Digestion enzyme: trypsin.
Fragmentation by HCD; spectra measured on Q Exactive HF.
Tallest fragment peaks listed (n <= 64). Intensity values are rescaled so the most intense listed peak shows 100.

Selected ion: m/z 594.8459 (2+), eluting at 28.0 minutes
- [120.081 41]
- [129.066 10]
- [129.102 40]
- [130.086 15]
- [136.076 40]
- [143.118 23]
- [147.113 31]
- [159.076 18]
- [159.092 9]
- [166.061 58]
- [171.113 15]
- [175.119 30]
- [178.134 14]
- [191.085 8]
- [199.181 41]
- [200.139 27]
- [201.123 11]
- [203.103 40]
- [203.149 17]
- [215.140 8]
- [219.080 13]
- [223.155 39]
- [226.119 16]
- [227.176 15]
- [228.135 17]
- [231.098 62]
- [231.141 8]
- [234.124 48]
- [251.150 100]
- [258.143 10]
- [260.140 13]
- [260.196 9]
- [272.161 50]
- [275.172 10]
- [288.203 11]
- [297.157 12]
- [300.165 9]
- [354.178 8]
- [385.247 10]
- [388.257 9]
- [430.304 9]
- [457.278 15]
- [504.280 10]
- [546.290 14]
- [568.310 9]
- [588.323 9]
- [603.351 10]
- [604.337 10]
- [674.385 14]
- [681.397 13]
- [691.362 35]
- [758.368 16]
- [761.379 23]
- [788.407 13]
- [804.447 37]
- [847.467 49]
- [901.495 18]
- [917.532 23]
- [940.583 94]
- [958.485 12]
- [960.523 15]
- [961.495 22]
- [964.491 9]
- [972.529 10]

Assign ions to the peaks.
y1+ 147.113 | y2+ 275.172 | y3+ 388.257 | y5+ 604.337 | y6+ 691.362 | y7+ 804.447 | y8+ 917.532 | b2+ 159.076 | b3+ 272.161 | b4+ 385.247 | y1-H2O+ 129.102 | y1-NH3+ 130.086 | y2-NH3+ 258.143

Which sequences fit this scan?
TGIIISTDLQK
How sure: 99%
Other candidates: none found

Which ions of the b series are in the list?
b2, b3 and b4.